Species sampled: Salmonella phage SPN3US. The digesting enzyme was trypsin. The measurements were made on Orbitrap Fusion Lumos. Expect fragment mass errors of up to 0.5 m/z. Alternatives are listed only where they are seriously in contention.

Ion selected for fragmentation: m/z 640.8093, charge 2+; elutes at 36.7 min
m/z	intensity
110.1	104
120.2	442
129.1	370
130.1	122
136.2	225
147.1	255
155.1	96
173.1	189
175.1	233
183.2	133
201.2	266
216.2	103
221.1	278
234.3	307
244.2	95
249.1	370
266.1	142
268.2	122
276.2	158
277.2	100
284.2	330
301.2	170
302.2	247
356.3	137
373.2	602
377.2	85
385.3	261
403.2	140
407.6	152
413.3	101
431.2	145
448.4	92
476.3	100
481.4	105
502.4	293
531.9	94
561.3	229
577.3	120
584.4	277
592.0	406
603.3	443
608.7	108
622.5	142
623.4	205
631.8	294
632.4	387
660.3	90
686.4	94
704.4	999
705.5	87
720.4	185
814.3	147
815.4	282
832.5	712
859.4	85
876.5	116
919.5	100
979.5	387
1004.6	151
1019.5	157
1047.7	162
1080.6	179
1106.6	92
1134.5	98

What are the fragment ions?
175.1 is y1+, 276.2 is y2+, 373.2 is y3+, 502.4 is y4+, 603.3 is y5+, 704.4 is y6+, 832.5 is y7+, 979.5 is y8+, 1080.6 is y9+, 201.2 is b2+, 302.2 is b3+, 577.3 is b5+, 1106.6 is b10+, 815.4 is y7-NH3+, 1134.5 is y10-NH3+, 284.2 is b3-H2O+, 431.2 is b4-H2O+, 660.3 is b6-H2O+, 173.1 is a2+, 631.8 is prec-H2O++, 120.2 is immonium F, 705.5 is y6+ iso1

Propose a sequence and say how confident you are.
EATFQTTEPTR
Estimated probability: 99%

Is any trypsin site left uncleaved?
Missed cleavages: none.

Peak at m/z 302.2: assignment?
m/z: 302.2 | Ion: b3+ | Description: the first 3 residues (EAT), charge 1+

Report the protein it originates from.
Uncharacterized protein (SPN3US_0135, G5DEM8), residues 49 to 59.

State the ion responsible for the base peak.
Peak m/z 704.4 -> y6+: the last 6 residues (TTEPTR), charge 1+.